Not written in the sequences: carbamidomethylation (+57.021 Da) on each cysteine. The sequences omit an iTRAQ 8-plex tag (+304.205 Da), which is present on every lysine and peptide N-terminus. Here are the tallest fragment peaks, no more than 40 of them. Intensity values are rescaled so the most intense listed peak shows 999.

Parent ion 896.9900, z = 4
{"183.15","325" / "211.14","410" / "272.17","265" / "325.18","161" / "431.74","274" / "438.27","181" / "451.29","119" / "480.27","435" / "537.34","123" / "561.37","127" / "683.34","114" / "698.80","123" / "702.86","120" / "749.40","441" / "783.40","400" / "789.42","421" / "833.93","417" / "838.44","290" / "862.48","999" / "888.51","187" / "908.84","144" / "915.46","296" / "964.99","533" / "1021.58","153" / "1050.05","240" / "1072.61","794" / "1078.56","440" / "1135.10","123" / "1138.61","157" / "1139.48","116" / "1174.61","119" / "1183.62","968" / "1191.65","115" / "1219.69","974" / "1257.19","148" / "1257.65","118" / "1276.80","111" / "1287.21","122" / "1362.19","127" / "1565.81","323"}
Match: DSEILPLFPLGGIVYTPNSEHILNIFEPR, probability 90%
Mods: only the fixed ones
Molecular formula: C160[13C]7H258N39[15N]O47
Mass error: +2.1 ppm
Explained intensity: 78%
Backbone bonds with an ion: 13 of 28
Residues the ladder does not order: D1-I4, P6-L7, G12-I13, P17-I22, L23-E27, P28-R29
Interpreted peaks:
183.15  LP-CO internal
211.14  LP internal
272.17  y2
325.18  PLGG internal
438.27  PLGGI internal
749.40  b4
783.40  y13(2+)
789.42  y21(3+)
833.93  y14(2+)
838.44  y22(3+)
862.48  b5
888.51  y7
915.46  y15(2+)
964.99  y16(2+)
1050.05  y18(2+)
1072.61  b7
1078.56  y19(2+)
1135.10  y20(2+)
1174.61  y21-H2O(2+)
1183.62  y21(2+)
1219.69  b8
1257.19  y22(2+)
1565.81  y13

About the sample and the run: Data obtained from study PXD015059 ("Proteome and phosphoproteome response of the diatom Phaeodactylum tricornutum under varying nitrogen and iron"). Sample organism: Phaeodactylum tricornutum. Sample conditions: material: cells. Proteolytic enzyme: trypsin. The peptides were measured on LTQ Orbitrap Velos.